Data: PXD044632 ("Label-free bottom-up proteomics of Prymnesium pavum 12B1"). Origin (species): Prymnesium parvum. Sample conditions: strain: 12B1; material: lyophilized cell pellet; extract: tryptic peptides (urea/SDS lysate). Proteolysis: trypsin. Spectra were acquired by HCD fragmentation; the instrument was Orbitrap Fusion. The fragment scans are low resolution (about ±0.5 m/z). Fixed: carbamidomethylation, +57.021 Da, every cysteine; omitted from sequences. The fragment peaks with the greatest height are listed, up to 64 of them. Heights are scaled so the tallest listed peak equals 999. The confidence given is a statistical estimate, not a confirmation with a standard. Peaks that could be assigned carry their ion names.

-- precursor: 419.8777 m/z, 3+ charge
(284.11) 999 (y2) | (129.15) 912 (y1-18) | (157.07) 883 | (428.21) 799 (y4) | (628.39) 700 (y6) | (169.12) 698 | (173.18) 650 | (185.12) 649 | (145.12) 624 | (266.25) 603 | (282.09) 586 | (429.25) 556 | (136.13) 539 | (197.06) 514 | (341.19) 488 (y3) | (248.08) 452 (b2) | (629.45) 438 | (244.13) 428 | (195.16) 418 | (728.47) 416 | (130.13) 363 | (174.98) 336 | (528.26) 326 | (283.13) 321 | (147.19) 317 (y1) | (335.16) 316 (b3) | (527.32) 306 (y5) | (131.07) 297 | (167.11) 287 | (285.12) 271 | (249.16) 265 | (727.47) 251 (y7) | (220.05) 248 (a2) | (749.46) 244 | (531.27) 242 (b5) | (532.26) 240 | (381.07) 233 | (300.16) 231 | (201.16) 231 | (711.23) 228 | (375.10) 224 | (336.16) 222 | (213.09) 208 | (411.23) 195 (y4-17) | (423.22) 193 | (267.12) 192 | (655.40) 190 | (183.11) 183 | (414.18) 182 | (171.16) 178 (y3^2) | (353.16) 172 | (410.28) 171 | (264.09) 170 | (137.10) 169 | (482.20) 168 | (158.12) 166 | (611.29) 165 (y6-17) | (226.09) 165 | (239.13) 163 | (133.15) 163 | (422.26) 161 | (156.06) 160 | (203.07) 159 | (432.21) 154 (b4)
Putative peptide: SCSPVVTVSGHK
Confidence: 99%
Modifications: only the fixed ones; Elemental formula: C52H88N16O18S; Monoisotopic mass: 1256.6183 Da; Error: -5.6 ppm; Bond coverage: 10 of 11